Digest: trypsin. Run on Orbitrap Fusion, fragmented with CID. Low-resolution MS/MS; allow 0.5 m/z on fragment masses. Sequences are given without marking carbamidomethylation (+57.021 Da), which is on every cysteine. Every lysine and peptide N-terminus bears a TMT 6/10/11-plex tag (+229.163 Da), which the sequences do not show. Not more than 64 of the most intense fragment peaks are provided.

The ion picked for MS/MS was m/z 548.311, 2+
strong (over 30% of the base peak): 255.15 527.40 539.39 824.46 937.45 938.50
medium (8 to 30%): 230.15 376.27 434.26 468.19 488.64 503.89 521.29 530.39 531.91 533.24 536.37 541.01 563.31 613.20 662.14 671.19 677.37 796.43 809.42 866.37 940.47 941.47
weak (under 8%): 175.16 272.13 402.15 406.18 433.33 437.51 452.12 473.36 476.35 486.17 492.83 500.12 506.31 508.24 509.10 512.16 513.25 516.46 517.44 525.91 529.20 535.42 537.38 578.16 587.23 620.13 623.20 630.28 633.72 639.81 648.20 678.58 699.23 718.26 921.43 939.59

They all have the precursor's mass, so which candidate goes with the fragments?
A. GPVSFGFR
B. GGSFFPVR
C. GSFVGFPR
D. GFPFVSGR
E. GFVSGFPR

E, that is, GFVSGFPR.

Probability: 99%
Interpreted peaks: 824.46 -> b6; 539.39 -> precursor-H2O++; 255.15 -> y2-NH3; 677.37 -> b5; 796.43 -> a6; 533.24 -> b3; 434.26 -> b2; 563.31 -> y5; 809.42 -> y7; 921.43 -> b7; 272.13 -> y2; 476.35 -> y4; 175.16 -> y1; 406.18 -> a2; 402.15 -> y3-NH3